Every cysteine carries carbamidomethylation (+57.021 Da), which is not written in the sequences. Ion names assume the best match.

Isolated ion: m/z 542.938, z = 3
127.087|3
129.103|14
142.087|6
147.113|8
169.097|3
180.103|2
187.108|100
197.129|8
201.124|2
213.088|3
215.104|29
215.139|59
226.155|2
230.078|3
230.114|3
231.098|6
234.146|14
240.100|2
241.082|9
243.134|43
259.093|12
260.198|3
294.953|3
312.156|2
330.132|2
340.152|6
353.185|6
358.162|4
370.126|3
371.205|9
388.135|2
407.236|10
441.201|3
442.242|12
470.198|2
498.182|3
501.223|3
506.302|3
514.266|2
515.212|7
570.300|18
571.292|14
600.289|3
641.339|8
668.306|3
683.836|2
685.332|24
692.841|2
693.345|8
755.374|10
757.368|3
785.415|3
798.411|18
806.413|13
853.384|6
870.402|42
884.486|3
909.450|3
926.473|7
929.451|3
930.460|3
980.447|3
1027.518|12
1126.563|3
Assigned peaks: 129.10 -> y1-H2O, 147.11 -> y1, 215.14 -> a2, 234.15 -> y2, 243.13 -> b2, 340.15 -> int EEV-H2O, 358.16 -> int EEV, 370.13 -> int EEE-H2O, 371.21 -> y3, 388.14 -> int EEE, 442.24 -> y4, 501.22 -> b4, 514.27 -> y9²⁺, 571.29 -> y5, 600.29 -> b5, 668.31 -> y6-NH3, 683.84 -> y12-H2O²⁺, 685.33 -> y6, 692.84 -> y12²⁺, 757.37 -> y13²⁺, 798.41 -> y7, 909.45 -> y8-NH3, 926.47 -> y8, 1027.52 -> y9
Best candidate: LEEEVTQLNEAHSK (99%)
Modifications: none; Intensity explained: 43%; Protein match: Protein FAM184A (FAM184A, Q8NB25); Taxon: Homo sapiens; Precursor neutral mass: 1625.792 Da; Residues whose order the peaks leave open: none

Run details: The analysed material came from Homo sapiens. Protein digestion was performed with trypsin. The data were collected using HCD fragmentation.